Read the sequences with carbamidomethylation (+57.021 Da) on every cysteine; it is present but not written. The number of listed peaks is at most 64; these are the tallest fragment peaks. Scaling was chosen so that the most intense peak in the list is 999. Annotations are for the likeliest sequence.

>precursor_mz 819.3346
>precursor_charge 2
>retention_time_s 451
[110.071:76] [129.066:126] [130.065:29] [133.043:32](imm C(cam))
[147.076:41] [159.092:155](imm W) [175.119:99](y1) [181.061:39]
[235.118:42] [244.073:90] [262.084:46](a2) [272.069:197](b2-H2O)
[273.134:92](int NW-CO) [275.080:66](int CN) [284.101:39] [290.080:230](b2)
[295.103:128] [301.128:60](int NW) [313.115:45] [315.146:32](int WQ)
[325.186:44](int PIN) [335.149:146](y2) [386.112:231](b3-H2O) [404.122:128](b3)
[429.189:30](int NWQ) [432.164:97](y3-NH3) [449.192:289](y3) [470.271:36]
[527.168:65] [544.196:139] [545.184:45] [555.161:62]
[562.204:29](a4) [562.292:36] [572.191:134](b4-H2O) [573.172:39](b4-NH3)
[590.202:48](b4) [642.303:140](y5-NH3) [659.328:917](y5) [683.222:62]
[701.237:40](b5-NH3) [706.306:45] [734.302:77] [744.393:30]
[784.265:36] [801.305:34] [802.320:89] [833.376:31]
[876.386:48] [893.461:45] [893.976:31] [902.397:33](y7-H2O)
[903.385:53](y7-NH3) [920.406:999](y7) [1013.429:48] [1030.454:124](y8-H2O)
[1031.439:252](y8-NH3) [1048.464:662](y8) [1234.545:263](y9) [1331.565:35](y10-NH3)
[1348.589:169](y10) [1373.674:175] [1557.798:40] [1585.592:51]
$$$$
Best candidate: ECNWQTCPINCR, probability 99%
Elemental formula: C65H100N22O22S3 | Explained intensity: 76% | Backbone bonds with an ion: 8 of 11 | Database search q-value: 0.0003 | Observed mass: 1636.655 Da

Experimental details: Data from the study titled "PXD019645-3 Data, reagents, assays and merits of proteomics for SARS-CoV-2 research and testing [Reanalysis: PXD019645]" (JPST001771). Cleavage enzyme: trypsin. MS/MS acquired on Orbitrap Fusion Lumos.